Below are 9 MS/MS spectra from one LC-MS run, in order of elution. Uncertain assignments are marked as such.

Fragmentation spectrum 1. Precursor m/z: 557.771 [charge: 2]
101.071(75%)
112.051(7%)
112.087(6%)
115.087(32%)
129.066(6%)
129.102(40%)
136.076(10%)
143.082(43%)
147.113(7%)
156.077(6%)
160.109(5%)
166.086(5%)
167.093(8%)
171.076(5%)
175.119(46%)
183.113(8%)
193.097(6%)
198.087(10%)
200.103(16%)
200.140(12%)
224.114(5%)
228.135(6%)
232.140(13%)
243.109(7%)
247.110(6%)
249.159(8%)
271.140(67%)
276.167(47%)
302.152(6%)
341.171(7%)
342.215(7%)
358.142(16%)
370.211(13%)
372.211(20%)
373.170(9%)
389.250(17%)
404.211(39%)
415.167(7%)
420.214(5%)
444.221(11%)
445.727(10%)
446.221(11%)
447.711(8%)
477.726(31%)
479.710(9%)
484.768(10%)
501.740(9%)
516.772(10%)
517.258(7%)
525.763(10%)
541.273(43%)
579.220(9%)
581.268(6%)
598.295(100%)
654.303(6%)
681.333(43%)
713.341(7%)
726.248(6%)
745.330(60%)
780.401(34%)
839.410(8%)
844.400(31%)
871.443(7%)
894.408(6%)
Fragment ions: y1 175.119, y3 444.221, y4 541.273, y5 598.295, y6 745.330, y6++ 373.170, y7 844.400, b2 143.082, b3 271.140, b4 370.211, y5-NH3 581.268, y6-CH4SO 681.333, y6-CH4SO++ 341.171, y7-CH4SO 780.401, y8-H2O++ 477.726, a2 115.087, a4 342.215, int(AQ) 200.103, int(QV-CO) 200.140, int(QV) 228.135, int(VM[+15.9949]) 247.110, immonium Q 101.071, immonium R-NH3 112.087
Top candidate: AAQVM[+15.9949]GPPD[+57.0215]R
Posterior probability: 70%
Measured neutral mass: 1113.527 Da

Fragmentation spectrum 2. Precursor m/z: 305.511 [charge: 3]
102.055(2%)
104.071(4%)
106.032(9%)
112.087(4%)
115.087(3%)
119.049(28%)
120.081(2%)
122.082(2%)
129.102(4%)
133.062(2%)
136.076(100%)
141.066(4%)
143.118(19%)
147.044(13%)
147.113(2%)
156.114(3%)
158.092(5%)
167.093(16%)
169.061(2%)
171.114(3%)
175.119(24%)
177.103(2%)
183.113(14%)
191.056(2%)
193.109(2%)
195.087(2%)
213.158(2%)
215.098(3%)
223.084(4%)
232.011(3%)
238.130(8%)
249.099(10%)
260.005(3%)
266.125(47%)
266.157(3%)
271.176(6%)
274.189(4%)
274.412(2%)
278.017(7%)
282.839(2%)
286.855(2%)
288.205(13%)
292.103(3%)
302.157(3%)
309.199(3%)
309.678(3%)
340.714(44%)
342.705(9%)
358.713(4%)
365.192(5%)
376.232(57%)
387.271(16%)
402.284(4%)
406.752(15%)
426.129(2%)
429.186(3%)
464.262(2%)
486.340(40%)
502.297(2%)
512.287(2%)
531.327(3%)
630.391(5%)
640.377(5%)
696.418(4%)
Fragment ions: y1 175.119, y2 288.205, y3 387.271, y4 486.340, y5++ 340.714, y6++ 376.232, b3 429.186, b3++ 215.098, y1-NH3 158.092, y2-NH3 271.176, int(VL) 213.158, int(AH[+57.0215]-CO) 238.130, int(AH[+57.0215]) 266.125, int(AH[+57.0215]V) 365.192, int(AH[+57.0215]VV) 464.262, immonium R-NH3 112.087, immonium Y 136.076
Top candidate: YAH[+57.0215]VVLR
Posterior probability: 90%
Modified residues: carbamidomethylation on H3; Matched intensity: 61%; Measured neutral mass: 913.511 Da; Order taken from the database: none

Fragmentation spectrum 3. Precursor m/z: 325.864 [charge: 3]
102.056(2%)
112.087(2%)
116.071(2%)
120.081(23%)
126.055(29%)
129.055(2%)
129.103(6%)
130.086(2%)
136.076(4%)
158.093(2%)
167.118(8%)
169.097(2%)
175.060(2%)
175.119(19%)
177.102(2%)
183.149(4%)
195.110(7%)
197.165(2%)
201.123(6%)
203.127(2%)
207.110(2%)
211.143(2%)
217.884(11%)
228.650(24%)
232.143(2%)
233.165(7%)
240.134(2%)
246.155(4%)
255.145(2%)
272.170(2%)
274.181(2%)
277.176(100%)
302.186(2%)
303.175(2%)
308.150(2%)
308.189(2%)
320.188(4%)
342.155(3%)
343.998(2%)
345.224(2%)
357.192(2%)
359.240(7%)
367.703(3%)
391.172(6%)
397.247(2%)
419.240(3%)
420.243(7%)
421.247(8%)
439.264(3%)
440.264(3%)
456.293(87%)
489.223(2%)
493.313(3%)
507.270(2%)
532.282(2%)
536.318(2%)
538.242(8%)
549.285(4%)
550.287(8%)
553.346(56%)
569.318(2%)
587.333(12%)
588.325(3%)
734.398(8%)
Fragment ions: y3 440.264, y4 587.333, y5 734.398, y5++ 367.703, b4 536.318, y1-H2O 129.103, y1-NH3 130.086, y4-H2O 569.318, b5-NH3++ 357.192, parent-NH3+++ 320.188, immonium F 120.081
Top candidate: KLFFH[+57.0215]VK
Posterior probability: 25%
Measured neutral mass: 974.570 Da

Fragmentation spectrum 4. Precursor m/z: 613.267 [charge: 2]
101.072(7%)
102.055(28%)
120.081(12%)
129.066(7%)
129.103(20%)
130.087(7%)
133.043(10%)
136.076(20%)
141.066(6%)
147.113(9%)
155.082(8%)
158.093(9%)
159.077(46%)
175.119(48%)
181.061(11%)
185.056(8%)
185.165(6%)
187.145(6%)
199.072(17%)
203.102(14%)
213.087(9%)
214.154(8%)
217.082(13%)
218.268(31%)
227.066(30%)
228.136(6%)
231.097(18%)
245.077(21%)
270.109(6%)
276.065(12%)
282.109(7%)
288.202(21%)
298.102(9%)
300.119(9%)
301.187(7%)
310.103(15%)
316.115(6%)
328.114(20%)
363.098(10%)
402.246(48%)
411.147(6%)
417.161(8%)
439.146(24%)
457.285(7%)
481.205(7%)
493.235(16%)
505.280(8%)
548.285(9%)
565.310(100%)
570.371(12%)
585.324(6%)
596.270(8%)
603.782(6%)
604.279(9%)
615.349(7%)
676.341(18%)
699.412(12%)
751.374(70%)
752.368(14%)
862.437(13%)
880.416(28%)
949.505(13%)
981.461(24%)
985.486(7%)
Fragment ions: y1 175.119, y2 288.202, y3 402.246, y4 565.310, y5 751.374, y6 880.416, y7 981.461, b2 245.077, y1-NH3 158.093, y4-NH3 548.285, b2-H2O 227.066, b3-H2O 328.114, a1 102.055, a2 217.082, int(TE-CO) 203.102, int(TE-H2O) 213.087, int(NL) 228.136, int(TE) 231.097, int(EE[+57.0215]-H2O) 298.102, int(EE[+57.0215]) 316.115, int(TEE[+57.0215]) 417.161, immonium Y 136.076
Top candidate: EDTEE[+57.0215]YNLR
Posterior probability: 70%
Measured neutral mass: 1224.519 Da

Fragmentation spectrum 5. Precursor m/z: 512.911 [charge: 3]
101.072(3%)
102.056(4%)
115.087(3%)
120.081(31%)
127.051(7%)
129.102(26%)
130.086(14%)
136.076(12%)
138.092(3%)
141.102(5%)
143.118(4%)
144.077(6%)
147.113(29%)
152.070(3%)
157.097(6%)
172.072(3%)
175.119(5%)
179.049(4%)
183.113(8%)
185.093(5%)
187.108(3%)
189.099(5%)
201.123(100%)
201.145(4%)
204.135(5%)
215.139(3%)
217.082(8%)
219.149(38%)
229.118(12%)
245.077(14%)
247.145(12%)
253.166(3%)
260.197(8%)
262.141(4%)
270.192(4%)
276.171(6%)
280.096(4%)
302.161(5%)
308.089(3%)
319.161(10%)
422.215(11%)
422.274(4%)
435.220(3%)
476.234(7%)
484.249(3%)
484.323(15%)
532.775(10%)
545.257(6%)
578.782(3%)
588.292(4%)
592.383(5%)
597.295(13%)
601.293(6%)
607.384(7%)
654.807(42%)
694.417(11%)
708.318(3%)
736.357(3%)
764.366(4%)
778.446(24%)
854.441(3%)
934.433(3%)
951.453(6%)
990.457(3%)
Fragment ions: y1 147.113, y2 319.161, y4 545.257, y5 708.318, y7 951.453, y7++ 476.234, y8++ 532.775, y9++ 597.295, y10++ 654.807, b2 229.118, y1-H2O 129.102, y1-NH3 130.086, y7-NH3 934.433, y9-H2O++ 588.292, a2 201.123, int(DE-CO) 217.082, int(DE) 245.077, immonium E 102.056, immonium Y 136.076
Top candidate: DLDELSRYPED[+57.0215]K
Posterior probability: 40%
Alternative assignments: DLDELSRYPE[+57.0215]DK (prob. 35%)
Measured neutral mass: 1535.711 Da

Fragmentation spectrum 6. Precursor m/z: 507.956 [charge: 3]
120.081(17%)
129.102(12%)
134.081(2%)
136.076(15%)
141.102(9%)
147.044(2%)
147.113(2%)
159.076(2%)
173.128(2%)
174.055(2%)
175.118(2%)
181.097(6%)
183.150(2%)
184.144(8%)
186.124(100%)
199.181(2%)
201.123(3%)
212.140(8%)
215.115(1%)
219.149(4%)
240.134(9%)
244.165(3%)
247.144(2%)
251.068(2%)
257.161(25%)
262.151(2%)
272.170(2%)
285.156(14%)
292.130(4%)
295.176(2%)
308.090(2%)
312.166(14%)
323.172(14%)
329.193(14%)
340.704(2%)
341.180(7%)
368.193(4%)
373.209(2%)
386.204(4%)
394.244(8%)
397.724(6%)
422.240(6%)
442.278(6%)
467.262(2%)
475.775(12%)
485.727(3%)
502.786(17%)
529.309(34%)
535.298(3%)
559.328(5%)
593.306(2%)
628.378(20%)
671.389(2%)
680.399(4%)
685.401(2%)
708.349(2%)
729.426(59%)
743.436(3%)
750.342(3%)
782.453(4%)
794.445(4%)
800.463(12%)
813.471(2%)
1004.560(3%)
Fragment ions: nothing assigned
Top candidate: not identified
Measured neutral mass: 1520.846 Da

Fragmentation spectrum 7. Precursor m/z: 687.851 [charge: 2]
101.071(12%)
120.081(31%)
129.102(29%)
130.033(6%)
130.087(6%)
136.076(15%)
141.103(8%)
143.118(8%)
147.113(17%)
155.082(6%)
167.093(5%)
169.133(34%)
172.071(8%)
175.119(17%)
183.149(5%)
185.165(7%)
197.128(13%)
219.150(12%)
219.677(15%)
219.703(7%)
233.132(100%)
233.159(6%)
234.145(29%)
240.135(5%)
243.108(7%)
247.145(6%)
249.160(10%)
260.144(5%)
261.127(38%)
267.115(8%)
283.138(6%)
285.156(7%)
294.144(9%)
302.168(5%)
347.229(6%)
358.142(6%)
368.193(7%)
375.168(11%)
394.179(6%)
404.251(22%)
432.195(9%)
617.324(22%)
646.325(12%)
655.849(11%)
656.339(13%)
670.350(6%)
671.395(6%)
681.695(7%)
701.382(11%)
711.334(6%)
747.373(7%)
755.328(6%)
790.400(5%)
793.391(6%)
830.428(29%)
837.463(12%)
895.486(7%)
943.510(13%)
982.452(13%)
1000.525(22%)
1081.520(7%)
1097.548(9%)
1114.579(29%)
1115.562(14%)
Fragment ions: y1 147.113, y2 234.145, y3 347.229, y4 404.251, y7 701.382, y8 830.428, y9 943.510, y10 1000.525, y11 1114.579, b2 261.127, b3 375.168, b4 432.195, y1-H2O 129.102, y1-NH3 130.087, y11-NH3 1097.548, b2-CH4SO 197.128, b3-NH3 358.142, b4-CH4SO 368.193, a2 233.132, parent-CH4SO++ 655.849, int(NG) 172.071, int(LNG) 285.156
Top candidate: M[+15.9949]LNGLED[-18.0106]SIGLSK
Posterior probability: 65%
Alternative assignments: M[+15.9949]LNGLEDS[-18.0106]IGLSK (prob. 20%)
Measured neutral mass: 1373.687 Da

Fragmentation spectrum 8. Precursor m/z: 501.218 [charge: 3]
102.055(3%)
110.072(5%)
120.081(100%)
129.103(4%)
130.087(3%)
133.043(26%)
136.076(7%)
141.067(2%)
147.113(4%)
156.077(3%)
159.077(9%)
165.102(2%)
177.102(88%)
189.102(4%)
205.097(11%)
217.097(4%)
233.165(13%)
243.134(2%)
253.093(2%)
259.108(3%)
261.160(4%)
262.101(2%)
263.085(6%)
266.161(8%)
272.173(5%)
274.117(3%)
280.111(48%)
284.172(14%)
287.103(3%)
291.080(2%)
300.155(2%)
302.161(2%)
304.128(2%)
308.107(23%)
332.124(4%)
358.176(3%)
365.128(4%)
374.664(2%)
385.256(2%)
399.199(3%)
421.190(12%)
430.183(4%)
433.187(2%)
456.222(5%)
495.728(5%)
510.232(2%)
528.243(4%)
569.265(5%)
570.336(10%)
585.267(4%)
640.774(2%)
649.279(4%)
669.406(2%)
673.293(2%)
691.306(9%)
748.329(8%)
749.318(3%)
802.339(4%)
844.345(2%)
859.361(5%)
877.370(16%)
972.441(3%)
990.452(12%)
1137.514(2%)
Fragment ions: y1 147.113, y2 284.172, y3 399.199, y4 528.243, y5 691.306, y6 877.370, y7 990.452, y7++ 495.728, y8 1137.514, y8++ 569.265, y9++ 649.279, y9+++ 433.187, b2 205.097, b3 365.128, y1-H2O 129.103, y1-NH3 130.087, y2-H2O 266.161, y4-H2O 510.232, y5-H2O 673.293, y6-H2O 859.361, y6-H2O++ 430.183, y7-H2O 972.441, a2 177.102, int(FL-CO) 233.165, int(DH) 253.093, int(FL) 261.160, int(FC[+57.0215]-CO) 280.111, int(LE[+57.0215]) 300.155, int(FC[+57.0215]) 308.107, int(C[+57.0215]FL) 421.190, immonium E 102.055, immonium H 110.072, immonium F 120.081, immonium C(cam) 133.043, immonium Y 136.076
Top candidate: GFC[+57.0215]FLE[+57.0215]YEDHK
Posterior probability: 65%
Alternative assignments: GFC[+57.0215]FLEYED[+57.0215]HK (prob. 5%)
Measured neutral mass: 1500.632 Da

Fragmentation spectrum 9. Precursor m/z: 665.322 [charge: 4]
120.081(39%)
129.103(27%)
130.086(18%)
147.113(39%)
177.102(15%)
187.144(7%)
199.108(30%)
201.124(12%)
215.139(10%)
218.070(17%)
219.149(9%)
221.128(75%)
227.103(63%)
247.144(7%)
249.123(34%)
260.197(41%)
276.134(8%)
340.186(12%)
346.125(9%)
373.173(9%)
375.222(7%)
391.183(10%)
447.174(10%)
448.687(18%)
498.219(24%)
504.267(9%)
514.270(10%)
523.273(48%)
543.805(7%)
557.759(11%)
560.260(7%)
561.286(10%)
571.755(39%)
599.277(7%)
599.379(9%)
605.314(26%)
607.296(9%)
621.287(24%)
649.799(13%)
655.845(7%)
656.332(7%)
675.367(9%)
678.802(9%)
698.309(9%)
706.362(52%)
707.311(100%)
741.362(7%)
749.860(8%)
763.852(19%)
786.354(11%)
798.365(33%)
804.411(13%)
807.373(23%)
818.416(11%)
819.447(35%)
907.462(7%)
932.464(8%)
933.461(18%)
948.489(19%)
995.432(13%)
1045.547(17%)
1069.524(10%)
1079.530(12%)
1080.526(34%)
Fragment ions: y1 147.113, y2 260.197, y3 375.222, y4 504.267, y5 605.314, y6 706.362, y7 819.447, y8 948.489, y9 1045.547, y9++ 523.273, b7++ 448.687, b8 995.432, b8++ 498.219, b9++ 571.755, b10++ 621.287, b11++ 649.799, b12++ 707.311, b13++ 763.852, b14++ 807.373, y1-H2O 129.103, y1-NH3 130.086, y9-H2O++ 514.270, b12-H2O++ 698.309, b14-H2O++ 798.365, int(IT-CO) 187.144, int(PE-CO) 199.108, int(LS) 201.124, int(IT) 215.139, int(VF-CO) 219.149, int(PE) 227.103, int(VF) 247.144, int(PEI) 340.186, int(TED) 346.125, int(GDLS) 373.173, int(TTED) 447.174, immonium F 120.081
Top candidate: DTSNHFH[+57.0215]VFVGDLSPEITTEDIK
Posterior probability: 30%
Alternative assignments: DTSNH[+57.0215]FHVFVGDLSPEITTEDIK (prob. 30%); D[+57.0215]TSNHFHVFVGDLSPEITTEDIK (prob. 10%)
Measured neutral mass: 2657.259 Da

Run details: Taxon: Homo sapiens. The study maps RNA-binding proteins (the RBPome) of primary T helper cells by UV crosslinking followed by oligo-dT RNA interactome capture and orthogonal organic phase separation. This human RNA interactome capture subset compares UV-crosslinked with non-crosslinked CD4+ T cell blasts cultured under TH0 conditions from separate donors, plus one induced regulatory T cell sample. Conditions of this sample: material: CD4+ T helper cells (TH0 culture); treatment: UV crosslinking; extract: oligo-dT RNA interactome capture eluate, RNase treated. Peptides were generated by digestion with trypsin. MS/MS on Q Exactive HF, fragmentation by HCD.